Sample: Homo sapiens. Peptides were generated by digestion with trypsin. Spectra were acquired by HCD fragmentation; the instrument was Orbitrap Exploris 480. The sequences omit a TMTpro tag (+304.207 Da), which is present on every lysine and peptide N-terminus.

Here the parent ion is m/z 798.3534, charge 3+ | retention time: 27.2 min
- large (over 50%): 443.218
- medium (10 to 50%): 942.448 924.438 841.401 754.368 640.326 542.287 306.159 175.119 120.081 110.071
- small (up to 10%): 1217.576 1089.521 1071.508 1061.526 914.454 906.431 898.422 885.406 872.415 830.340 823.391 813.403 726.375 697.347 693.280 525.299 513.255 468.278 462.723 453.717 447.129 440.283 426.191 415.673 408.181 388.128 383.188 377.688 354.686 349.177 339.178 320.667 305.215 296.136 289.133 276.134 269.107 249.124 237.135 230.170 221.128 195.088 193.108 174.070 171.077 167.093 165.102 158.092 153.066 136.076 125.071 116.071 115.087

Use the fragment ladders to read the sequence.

The precursor ion (m/z 798.3534, charge 3+) has a neutral mass of 2392.038 Da.

Reading from the C-terminal end, the y series starts at water plus a proton (19.018):
y1 175.119: +156.101 = R
y2 306.159: +131.040 = M
y3 443.218: +137.059 = H
y4 542.287: +99.069 = V
y5 693.280: +150.993 = C(+47.98)
y6 830.340: +137.060 = H
Last y -> MH+ (whole peptide): 1562.71 = a gap, left open

The b ladder begins at 1.007 (a proton) and is read from the N-terminus:
b1 468.278: +467.271 = Y with the terminal +304.21
b2 525.299: +57.021 = G
b3 640.326: +115.027 = D
b4 697.347: +57.021 = G
b5 754.368: +57.021 = G
b6 841.401: +87.033 = S
b7 942.448: +101.047 = T
b8 1089.521: +147.073 = F
b9 1217.576: +128.055 = Q

b 1217.576 plus y 830.340 differs from the neutral mass plus two protons by 346.14 = a gap, left open

The steps fix YGDGGSTFQ<346.14>HC[Trioxidation]VHMR, where a mass stands for residues that they leave open.

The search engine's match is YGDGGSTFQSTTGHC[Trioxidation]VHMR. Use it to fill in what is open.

- STTG: calculated 346.149, observed 346.14
Whole peptide: calculated 2392.050 Da, measured 2392.038.

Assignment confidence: good, 90%
Ion assignments: 110.07 -> Imm-H, 120.08 -> Imm-F, 136.08 -> Imm-Y, 158.09 -> y1-NH3, 167.09 -> int. GH-CO, 175.12 -> y1, 195.09 -> int. GH, 221.13 -> int. TF-CO, 237.14 -> int. VH, 249.12 -> int. TF, 269.11 -> int. HM, 276.13 -> int. FQ, 289.13 -> y2-NH3, 296.14 -> int. TGH, 305.22 -> cleaved tag, 306.16 -> y2, 388.13 -> int. HC[Trioxidation]V, 415.67 -> y6++, 426.19 -> y3-NH3, 440.28 -> a1, 443.22 -> y3, 447.13 -> int. TGHC[Trioxidation], 468.28 -> b1, 525.30 -> b2, 542.29 -> y4, 640.33 -> b3, 693.28 -> y5, 697.35 -> b4, 726.38 -> a5, 754.37 -> b5, 813.40 -> a6, 823.39 -> b6-H2O, 830.34 -> y6, 841.40 -> b6, 914.45 -> a7, 924.44 -> b7-H2O, 942.45 -> b7, 1061.53 -> a8, 1071.51 -> b8-H2O, 1089.52 -> b8, 1217.58 -> b9